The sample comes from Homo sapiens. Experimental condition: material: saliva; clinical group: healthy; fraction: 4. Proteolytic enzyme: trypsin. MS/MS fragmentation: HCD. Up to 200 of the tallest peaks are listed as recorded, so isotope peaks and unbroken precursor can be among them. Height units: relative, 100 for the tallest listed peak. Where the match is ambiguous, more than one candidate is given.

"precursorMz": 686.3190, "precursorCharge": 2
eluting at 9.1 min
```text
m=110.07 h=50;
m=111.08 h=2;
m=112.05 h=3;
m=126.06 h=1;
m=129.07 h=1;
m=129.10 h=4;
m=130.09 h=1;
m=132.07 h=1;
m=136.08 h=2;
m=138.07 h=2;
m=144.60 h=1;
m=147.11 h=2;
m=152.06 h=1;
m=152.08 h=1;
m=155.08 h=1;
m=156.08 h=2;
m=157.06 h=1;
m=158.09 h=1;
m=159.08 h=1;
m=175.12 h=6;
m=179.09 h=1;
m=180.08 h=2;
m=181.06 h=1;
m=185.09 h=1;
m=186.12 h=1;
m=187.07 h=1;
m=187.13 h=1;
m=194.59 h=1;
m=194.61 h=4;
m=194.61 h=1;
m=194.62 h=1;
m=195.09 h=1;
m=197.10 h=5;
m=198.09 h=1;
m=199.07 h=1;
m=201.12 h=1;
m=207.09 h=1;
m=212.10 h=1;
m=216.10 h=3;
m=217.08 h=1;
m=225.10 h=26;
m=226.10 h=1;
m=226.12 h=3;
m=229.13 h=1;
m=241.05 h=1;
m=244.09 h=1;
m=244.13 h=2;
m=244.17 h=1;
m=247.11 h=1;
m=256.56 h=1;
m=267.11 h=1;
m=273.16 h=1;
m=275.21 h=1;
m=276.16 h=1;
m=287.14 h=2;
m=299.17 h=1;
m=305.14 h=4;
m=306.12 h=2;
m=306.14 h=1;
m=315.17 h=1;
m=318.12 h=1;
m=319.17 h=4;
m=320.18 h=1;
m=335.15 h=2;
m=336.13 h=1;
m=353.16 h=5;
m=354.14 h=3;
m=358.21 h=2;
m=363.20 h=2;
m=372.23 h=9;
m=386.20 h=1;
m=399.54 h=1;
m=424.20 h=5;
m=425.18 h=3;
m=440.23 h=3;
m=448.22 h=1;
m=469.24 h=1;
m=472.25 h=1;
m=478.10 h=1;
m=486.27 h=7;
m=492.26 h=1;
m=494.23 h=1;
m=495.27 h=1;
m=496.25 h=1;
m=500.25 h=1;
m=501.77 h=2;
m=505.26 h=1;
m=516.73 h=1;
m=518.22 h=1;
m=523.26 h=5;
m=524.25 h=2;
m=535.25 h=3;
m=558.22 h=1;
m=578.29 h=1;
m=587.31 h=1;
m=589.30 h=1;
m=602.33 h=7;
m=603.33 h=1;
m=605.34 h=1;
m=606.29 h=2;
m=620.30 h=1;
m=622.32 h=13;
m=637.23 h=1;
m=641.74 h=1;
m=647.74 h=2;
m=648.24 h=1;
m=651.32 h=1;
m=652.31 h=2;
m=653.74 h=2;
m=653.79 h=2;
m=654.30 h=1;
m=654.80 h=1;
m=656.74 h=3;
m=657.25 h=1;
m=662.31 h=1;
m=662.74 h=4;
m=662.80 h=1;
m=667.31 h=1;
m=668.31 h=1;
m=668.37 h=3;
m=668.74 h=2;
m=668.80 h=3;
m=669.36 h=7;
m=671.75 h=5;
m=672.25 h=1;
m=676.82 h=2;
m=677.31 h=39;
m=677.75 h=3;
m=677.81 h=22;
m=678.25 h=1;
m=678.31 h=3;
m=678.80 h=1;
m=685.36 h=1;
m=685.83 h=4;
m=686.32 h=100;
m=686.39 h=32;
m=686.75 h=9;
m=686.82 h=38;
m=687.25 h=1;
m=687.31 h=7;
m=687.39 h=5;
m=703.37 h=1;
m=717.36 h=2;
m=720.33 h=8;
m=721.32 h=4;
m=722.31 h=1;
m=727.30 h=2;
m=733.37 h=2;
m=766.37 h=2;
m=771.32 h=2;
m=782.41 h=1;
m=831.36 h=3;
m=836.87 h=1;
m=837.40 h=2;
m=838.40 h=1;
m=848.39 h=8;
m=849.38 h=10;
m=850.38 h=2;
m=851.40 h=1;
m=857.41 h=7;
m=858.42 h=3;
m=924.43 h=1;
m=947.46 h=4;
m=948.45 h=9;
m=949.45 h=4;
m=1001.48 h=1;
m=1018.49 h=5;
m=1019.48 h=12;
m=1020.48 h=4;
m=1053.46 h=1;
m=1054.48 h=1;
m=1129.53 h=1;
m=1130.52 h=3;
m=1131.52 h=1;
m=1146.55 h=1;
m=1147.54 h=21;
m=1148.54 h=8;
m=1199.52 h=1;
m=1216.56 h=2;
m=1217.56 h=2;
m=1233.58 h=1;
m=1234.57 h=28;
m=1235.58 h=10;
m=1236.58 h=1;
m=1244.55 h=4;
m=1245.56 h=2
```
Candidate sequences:
1. HSQAVQ[Deamidated]GQSEGSR (85%)
2. HSQAVQGQ[Deamidated]SEGSR (10%)
Same sequence; the site is what is uncertain.
Modified residues: deamidation on Q6 | Calculated monoisotopic mass: 1370.6175 Da | Precursor mass error: +4.4 ppm | Neutral mass: 1370.623 Da | Residues the ladder does not order: G7-Q8, G11-S12
Matched peaks (best match): imm. H (110.07); imm. H iso1 (111.08); y1-NH3 (158.09); internal Q[Deamidated]G-CO (159.08); y1 (175.12); internal Q[Deamidated]G (187.07); a2 (197.10); internal SQ-H2O (198.09); internal SE-H2O (199.07); b2-H2O (207.09); internal SQ (216.10); internal SE (217.08); b2 (225.10); b2 iso1 (226.10); internal SQA (287.14); internal QAV (299.17); y3 (319.17); y3 iso1 (320.18); b3-H2O (335.15); b3-NH3 (336.13); b3 (353.16); internal SQAV (386.20); b4 (424.20); y4 (448.22); a5 (495.27); b5-H2O (505.26); y5-NH3 (518.22); b5 (523.26); y5 (535.25); b6 (652.31); prec-H2O^2 (677.31); prec-H2O^2 iso1 (677.81); prec^2 (686.32); prec^2 iso1 (686.82); y7 (720.33); y8-H2O (831.36); y8 (849.38); y8 iso1 (850.38); y9 (948.45); y9 iso1 (949.45); y10-H2O (1001.48); y10 (1019.48); y10 iso1 (1020.48); b10 (1053.46); y11-H2O (1129.53); y11-NH3 (1130.52); y11-NH3 iso1 (1131.52); y11 (1147.54); y11 iso1 (1148.54); y12-H2O (1216.56); y12-H2O iso1 (1217.56); y12 (1234.57); y12 iso1 (1235.58); y12 iso2 (1236.58)